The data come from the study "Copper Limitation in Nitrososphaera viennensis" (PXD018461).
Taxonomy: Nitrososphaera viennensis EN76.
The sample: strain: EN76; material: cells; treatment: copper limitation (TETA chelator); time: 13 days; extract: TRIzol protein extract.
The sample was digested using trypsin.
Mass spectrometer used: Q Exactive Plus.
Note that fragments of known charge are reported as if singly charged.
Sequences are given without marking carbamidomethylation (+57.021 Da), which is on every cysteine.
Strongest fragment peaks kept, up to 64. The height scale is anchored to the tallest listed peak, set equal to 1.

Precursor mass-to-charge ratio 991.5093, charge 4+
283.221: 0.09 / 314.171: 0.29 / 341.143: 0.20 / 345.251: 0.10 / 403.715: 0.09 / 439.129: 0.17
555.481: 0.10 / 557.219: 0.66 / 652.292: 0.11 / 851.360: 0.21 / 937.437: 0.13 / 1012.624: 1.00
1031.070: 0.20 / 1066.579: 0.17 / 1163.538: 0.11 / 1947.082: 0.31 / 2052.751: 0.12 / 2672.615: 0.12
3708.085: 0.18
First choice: VDVVYCDIAQPDQTDIAIANCNAYLKPGGVMLLVVK (prob. 60%)
Ion assignments:
- 345.251: y3
- 1012.624: y10
- 1947.082: y18
- 314.171: b3
- 851.360: b7
- 1163.538: b10
- 341.143: int(QPD)
- 439.129: int(YCD)
- 557.219: int(PDQTD)